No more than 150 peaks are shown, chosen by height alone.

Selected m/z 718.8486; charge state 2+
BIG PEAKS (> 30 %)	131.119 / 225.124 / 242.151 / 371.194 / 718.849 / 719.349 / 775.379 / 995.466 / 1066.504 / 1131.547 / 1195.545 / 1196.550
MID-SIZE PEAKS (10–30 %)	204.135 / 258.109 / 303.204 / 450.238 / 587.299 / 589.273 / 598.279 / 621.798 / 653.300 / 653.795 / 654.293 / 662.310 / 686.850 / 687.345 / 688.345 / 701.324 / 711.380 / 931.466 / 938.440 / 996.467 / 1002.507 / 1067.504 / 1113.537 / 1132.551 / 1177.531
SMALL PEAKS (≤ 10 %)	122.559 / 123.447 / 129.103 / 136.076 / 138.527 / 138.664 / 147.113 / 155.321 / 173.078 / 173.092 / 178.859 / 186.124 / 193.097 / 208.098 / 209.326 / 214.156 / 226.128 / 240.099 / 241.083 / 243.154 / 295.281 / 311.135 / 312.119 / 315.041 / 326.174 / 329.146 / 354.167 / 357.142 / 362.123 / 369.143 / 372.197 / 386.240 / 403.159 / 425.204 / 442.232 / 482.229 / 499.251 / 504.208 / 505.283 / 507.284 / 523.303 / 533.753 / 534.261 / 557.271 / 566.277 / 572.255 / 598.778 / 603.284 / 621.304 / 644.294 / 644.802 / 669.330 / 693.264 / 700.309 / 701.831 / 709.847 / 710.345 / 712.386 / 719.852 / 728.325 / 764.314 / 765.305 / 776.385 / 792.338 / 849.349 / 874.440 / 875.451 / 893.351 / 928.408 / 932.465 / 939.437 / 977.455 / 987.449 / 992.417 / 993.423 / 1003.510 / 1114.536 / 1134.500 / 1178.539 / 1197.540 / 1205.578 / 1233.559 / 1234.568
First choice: LQEAGYSTHM(+15.99)VGK
Probability: 0.99
Chemical formula: C61H97N17O21S; Theoretical neutral mass: 1435.6766 Da; Mass error: +4.2 ppm; Explained intensity: 84%; Organism: Homo sapiens; Residues whose order the peaks leave open: L1-Q2
What each peak is: 129.103 (y1-H2O) | 136.076 (immonium Y) | 147.113 (y1) | 186.124 (y2-H2O) | 204.135 (y2) | 214.156 (a2) | 225.124 (b2-NH3) | 226.128 (b2-NH3 isotope) | 240.099 (internal QE-H2O) | 242.151 (b2) | 243.154 (b2 isotope) | 258.109 (internal QE) | 303.204 (y3) | 311.135 (internal QEA-H2O) | 329.146 (internal QEA) | 354.167 (b3-NH3) | 371.194 (b3) | 372.197 (b3 isotope) | 386.240 (y4-CH4SO) | 425.204 (b4-NH3) | 442.232 (b4) | 450.238 (y4) | 482.229 (b5-NH3) | 499.251 (b5) | 523.303 (y5-CH4SO) | 533.753 (y10++) | 566.277 (y11-CH4SO++) | 587.299 (y5) | 589.273 (y11-H2O++) | 598.279 (y11++) | 598.778 (y11++ isotope) | 653.300 (y12-H2O++) | 653.795 (y12-NH3++) | 654.293 (y12-NH3++ isotope) | 662.310 (b6) | 686.850 (precursor-CH4SO++) | 687.345 (precursor-CH4SO++ isotope) | 688.345 (y6) | 709.847 (precursor-H2O++) | 710.345 (precursor-H2O++ isotope) | 711.380 (y7-CH4SO) | 712.386 (y7-CH4SO isotope) | 718.849 (precursor++) | 719.349 (precursor++ isotope) | 719.852 (precursor++ 2nd isotope) | 775.379 (y7) | 776.385 (y7 isotope) | 874.440 (y8-CH4SO) | 875.451 (y8-CH4SO isotope) | 931.466 (y9-CH4SO) | 932.465 (y9-CH4SO isotope) | 938.440 (y8) | 939.437 (y8 isotope) | 977.455 (y9-H2O) | 987.449 (b9) | 995.466 (y9) | 996.467 (y9 isotope) | 1002.507 (y10-CH4SO) | 1003.510 (y10-CH4SO isotope) | 1066.504 (y10) | 1067.504 (y10 isotope) | 1131.547 (y11-CH4SO) | 1132.551 (y11-CH4SO isotope) | 1134.500 (b10) | 1177.531 (y11-H2O) | 1178.539 (y11-H2O isotope) | 1195.545 (y11) | 1196.550 (y11 isotope) | 1233.559 (b11) | 1234.568 (b11 isotope)

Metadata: Species of origin: Homo sapiens. Peptides were generated by digestion with trypsin. Ion dissociation was performed by HCD.